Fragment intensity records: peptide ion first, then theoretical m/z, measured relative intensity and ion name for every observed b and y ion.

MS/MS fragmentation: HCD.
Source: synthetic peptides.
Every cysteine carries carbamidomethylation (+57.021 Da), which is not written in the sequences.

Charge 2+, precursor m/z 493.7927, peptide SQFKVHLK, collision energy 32
147.11 39 y1
216.10 91 b2
260.20 29 y2
312.71 1 y5^2
363.17 10 b3
364.20 8 b6^2
386.25 13 y6^2
397.26 35 y3
420.74 3 b7^2
450.28 4 y7^2
491.26 4 b4
496.32 33 y4
590.33 13 b5
624.42 34 y5
727.39 28 b6
771.49 100 y6
840.47 14 b7

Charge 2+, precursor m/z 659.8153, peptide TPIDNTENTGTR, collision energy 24
175.12 6 y1
199.11 24 b2
276.17 3 y2
312.19 30 b3
333.19 9 y3
427.22 22 b4
434.24 9 y4
541.26 10 b5
548.28 16 y5
560.77 30 y10^2
609.29 100 y11^2
642.31 31 b6
677.32 18 y6
771.35 7 b7
778.37 21 y7
892.41 30 y8
1007.44 62 y9
1120.52 30 y10

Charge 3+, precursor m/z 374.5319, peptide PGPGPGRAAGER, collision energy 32
155.08 20 b2
175.12 21 y1
407.22 16 y8^2
435.73 42 y9^2
484.26 41 y10^2
503.26 10 y5
512.77 100 y11^2

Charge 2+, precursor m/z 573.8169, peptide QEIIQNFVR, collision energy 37
175.12 36 y1
258.11 29 b2
274.19 8 y2
371.19 11 b3
388.72 1 y6^2
421.26 14 y3
484.28 1 b4
535.30 47 y4
663.36 100 y5
776.44 94 y6
889.53 74 y7
1018.57 14 y8

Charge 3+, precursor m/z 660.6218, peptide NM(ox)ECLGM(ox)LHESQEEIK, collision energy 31
147.11 29 y1
260.20 35 y2
262.09 53 b2
389.24 4 y3
391.13 10 b3
500.24 14 y8^2
518.28 3 y4
556.78 8 y9^2
630.30 10 y10^2
658.81 84 y11^2
715.35 60 y12^2
733.37 24 y6
795.37 100 y13^2
859.89 64 y14^2
862.42 26 y7
999.47 25 y8
1112.56 9 y9
1316.62 4 y11

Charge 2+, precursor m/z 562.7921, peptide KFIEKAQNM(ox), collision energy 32
166.05 42 y1
276.17 28 b2
280.10 39 y2
389.25 21 b3
408.15 11 y3
423.25 2 b7^2
425.21 5 y7^2
479.19 20 y4
480.27 5 b8^2
518.30 21 b4
607.29 36 y5
646.39 12 b5
736.33 57 y6
845.49 14 b7
849.41 100 y7
959.53 11 b8
996.48 56 y8

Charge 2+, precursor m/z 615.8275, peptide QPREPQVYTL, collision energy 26
132.10 9 y1
226.12 3 b2
233.15 96 y2
304.66 4 b5^2
368.69 11 b6^2
382.22 1 b3
396.21 26 y3
418.22 37 b7^2
499.76 31 b8^2
511.26 5 b4
550.28 34 b9^2
551.80 2 y9^2
608.32 7 b5
736.37 29 b6
835.44 100 b7
998.51 74 b8
1005.54 3 y8
1099.55 7 b9
1102.59 3 y9

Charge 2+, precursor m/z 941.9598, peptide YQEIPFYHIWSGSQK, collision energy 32
147.11 3 y1
275.17 2 y2
292.13 74 b2
362.20 2 y3
419.22 5 y4
421.17 100 b3
471.74 1 y8^2
506.26 16 y5
534.26 9 b4
553.27 1 y9^2
596.30 1 b9^2
626.81 1 y10^2
675.34 19 y11^2
692.34 24 y6
731.88 5 y12^2
778.38 1 b6
805.42 10 y7
860.43 1 y14^2
941.44 1 b7
942.48 27 y8
1078.50 2 b8
1105.54 7 y9
1191.58 2 b9
1252.61 4 y10
1349.66 71 y11
1462.75 4 y12
1464.69 1 b11
1591.79 5 y13
1608.75 1 b13